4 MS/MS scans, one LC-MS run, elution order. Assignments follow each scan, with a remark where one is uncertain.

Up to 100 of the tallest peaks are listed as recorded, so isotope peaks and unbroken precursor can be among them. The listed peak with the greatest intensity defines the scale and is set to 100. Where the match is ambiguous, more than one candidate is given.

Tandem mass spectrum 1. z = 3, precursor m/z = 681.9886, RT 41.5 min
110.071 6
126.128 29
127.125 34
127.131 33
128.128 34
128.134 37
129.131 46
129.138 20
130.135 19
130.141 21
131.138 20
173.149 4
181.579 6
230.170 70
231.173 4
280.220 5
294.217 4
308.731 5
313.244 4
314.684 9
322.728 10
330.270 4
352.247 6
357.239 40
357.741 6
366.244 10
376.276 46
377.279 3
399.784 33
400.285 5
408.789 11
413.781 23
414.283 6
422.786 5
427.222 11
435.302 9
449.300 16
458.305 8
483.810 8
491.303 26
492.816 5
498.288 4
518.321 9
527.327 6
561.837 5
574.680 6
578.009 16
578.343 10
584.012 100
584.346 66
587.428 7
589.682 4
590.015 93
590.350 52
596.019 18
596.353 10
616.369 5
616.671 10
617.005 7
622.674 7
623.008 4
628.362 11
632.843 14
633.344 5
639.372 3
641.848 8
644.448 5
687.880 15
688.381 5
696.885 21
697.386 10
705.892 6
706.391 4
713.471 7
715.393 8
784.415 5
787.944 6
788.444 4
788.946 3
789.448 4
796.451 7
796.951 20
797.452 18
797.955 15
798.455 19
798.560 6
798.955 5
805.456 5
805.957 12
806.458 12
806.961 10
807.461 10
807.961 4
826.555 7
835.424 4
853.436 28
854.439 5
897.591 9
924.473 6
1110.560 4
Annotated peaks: whole tag (230.170); tag reporter (129.131); y1 (376.276); b3-98^2 (357.239); tag reporter (128.134); tag reporter (128.128); tag reporter (127.125); tag reporter (127.131); tag reporter (126.128); y2 (491.303); b4-98^2 (413.781); tag reporter (130.141); tag reporter (131.138); tag reporter (129.138); tag reporter (130.135); b5-98^2 (449.300); y3 (628.362); y4-18 (697.386); b2^2 (322.728); y3^2 (314.684); b5-98 (897.591); y4 (715.393); b3-98 (713.471); b4-98 (826.555); b1 (587.428); b3-98^2 iso1 (357.741); imm(H) (110.071); b4-98^2 iso1 (414.283); y5-98 (784.415); b2 (644.448); b5^2 (498.288); b1^2 (294.217); whole tag iso1 (231.173); y1 iso1 (377.279)
What it could be:
1. (tmt)-K(tmt)GS(ph)IAS(ph)S(ph)SHDK(tmt)	95%
Molecular formula: C69[13C]12H140N18[15N]3O33P3
Organism: Plasmodium falciparum

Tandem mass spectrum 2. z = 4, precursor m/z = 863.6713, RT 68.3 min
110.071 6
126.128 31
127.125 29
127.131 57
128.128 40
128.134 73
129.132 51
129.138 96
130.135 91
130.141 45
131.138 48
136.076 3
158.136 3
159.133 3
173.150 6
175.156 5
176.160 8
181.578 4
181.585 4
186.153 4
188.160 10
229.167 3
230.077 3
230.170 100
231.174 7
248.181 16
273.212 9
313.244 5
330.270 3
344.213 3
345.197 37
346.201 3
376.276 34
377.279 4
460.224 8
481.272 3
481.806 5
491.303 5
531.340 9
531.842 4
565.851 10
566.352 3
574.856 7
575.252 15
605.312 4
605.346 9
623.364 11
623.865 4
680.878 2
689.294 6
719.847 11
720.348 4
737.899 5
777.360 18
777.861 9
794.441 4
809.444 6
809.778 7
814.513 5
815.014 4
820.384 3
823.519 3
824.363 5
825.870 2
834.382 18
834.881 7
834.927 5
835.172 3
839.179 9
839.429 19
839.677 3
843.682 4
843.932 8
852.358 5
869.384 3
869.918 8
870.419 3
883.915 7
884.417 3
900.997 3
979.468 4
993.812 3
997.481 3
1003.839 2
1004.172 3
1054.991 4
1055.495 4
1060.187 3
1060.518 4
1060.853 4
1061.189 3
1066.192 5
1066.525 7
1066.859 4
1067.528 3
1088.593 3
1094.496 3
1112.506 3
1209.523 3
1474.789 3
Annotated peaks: whole tag (230.170); tag reporter (129.138); tag reporter (130.135); tag reporter (128.134); tag reporter (127.131); tag reporter (129.132); tag reporter (131.138); tag reporter (130.141); tag reporter (128.128); b1 (345.197); y1 (376.276); tag reporter (126.128); tag reporter (127.125); prec-98^4 iso1 (839.429); b3 (575.252); y7-18^2 (623.364); y6-18^2 (565.851); y3 (605.346); y5^2 (531.340); prec-98^4 (839.179); b2 (460.224); y6^2 (574.856); whole tag iso1 (231.174); b4 (689.294); y2 (491.303); y4^2 (481.806); y9-18^2 (737.899); y7-18^2 iso1 (623.865); y10-18^2 (794.441); y5^2 iso1 (531.842); y1 iso1 (377.279); imm(Y) (136.076); y6-18^2 iso1 (566.352); y9-18 (1474.789); y12-18^2 (900.997); b1 iso1 (346.201); prec-98^4 iso2 (839.677); y8-18^2 (680.878)
What it could be:
1. (tmt)-N(deam)DDNY(ph)K(tmt)NDDNVINDDSVK(tmt)NDK(tmt)	85%
2. (tmt)-NDDNYK(tmt)NDDNVINDDS(ph)VK(tmt)NDK(tmt) with an M+1 precursor	5%
Molecular formula: C130[13C]16H232N33[15N]4O56P
Organism: Plasmodium falciparum

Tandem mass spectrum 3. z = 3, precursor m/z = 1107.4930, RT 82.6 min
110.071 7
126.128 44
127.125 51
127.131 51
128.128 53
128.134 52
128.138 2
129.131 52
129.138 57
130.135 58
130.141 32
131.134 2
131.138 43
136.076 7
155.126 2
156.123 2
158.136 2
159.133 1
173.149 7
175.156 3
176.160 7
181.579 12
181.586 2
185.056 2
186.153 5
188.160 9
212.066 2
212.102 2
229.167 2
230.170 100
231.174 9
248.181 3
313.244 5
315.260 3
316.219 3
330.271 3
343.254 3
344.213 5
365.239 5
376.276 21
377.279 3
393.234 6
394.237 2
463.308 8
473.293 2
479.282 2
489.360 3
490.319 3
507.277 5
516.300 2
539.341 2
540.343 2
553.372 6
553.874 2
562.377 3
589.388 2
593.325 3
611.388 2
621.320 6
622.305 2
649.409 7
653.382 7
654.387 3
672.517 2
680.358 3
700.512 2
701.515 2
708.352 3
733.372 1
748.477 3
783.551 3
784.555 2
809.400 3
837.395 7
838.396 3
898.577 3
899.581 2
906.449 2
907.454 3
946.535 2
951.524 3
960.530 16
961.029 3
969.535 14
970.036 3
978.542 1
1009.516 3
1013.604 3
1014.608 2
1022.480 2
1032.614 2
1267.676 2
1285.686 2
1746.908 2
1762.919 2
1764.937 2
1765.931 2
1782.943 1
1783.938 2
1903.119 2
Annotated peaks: whole tag (230.170); tag reporter (130.135); tag reporter (129.138); tag reporter (128.128); tag reporter (129.131); tag reporter (128.134); tag reporter (127.131); tag reporter (127.125); tag reporter (126.128); tag reporter (131.138); tag reporter (130.141); y1 (376.276); whole tag iso1 (231.174); y2 (463.308); y4 (649.409); b5 (837.395); imm(Y) (136.076); b3 (621.320); y6^2 (553.372); b1 (393.234); a1 (365.239); b2 (507.277); a4 (680.358); b4 (708.352); b5 iso1 (838.396); a3 (593.325); a5 (809.400); y5 (748.477); y1 iso1 (377.279); y3 (562.377); y6^2 iso1 (553.874); a2 (479.282); b1 iso1 (394.237); tag reporter (128.138); tag reporter (131.134)
What it could be:
1. (tmt)-YNNSEYS(ph)YNS(ph)DEEDDK(tmt)VSVSK(tmt) with an M+1 precursor	45%
2. (tmt)-YNNSEYS(ph)Y(ph)NSDEEDDK(tmt)VSVSK(tmt) with an M+1 precursor	30%
3. (tmt)-YNNSEYSY(ph)NS(ph)DEEDDK(tmt)VSVSK(tmt) with an M+1 precursor	20%
The site of the modification is ambiguous.
Organism: Plasmodium falciparum

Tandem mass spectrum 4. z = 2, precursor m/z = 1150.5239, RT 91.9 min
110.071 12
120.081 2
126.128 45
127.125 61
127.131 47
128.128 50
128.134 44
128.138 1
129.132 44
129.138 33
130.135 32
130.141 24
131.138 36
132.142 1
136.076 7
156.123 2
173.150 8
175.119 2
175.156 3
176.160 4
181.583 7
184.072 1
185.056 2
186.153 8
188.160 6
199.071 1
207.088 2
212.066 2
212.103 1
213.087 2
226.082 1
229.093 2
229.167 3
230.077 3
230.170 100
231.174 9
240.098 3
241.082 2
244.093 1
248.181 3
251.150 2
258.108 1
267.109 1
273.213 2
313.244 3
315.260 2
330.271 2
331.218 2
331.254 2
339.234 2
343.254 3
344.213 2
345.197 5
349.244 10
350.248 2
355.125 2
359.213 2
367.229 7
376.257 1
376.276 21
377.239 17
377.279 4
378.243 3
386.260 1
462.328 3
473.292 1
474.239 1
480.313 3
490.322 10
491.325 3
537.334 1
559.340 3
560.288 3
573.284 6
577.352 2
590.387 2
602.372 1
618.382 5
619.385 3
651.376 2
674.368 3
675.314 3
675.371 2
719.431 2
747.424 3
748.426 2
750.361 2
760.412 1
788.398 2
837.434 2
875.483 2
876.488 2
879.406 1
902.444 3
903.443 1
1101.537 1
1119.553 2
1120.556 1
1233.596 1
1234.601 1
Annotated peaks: whole tag (230.170); tag reporter (127.125); tag reporter (128.128); tag reporter (127.131); tag reporter (126.128); tag reporter (129.132); tag reporter (128.134); tag reporter (131.138); tag reporter (129.138); tag reporter (130.135); tag reporter (130.141); y1 (376.276); b1 (377.239); b2 (490.322); a1 (349.244); whole tag iso1 (231.174); imm(Y) (136.076); b3 (618.382); y1 iso1 (377.279); b1 iso1 (378.243); b3 iso1 (619.385); a2 (462.328); b2 iso1 (491.325); b4 (747.424); y3-98 (559.340); y4-98 (674.368); b4 iso1 (748.426); imm(F) (120.081); a1 iso1 (350.248); b7 (1119.553); a3 (590.387); b5 (875.483); y4-98 iso1 (675.371); b5 iso1 (876.488); a4 (719.431); y5-98 (837.434); b7 iso1 (1120.556); b8 (1233.596); b8 iso1 (1234.601); y2-17 (473.292); b7-18 (1101.537); tag reporter (128.138); tag reporter iso1 (132.142)
What it could be:
1. (tmt)-FIQEQEDNMYDS(ph)NK(tmt) with an M+1 precursor	60%
2. (tmt)-FIQEQEDNMY(ph)DSNK(tmt) with an M+1 precursor	30%
The site of the modification is ambiguous.
Organism: Plasmodium falciparum

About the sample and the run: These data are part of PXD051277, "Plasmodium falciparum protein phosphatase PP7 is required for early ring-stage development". The sample comes from Plasmodium falciparum 3D7. The sample: strain: 3D7 DiCre PP7-HA:loxP; material: schizonts (saponin-lysed parasite pellet); medium: RPMI 1640 with Albumax II in human erythrocytes; extract: SMOAC phosphopeptide enrichment, basic reversed-phase fractionation; tmt channels: vehicle (DMSO) vs rapamycin-induced PP7 disruption, 5 each; fraction: fraction 4. The proteins were cleaved with trypsin. These are HCD spectra acquired on Orbitrap Eclipse.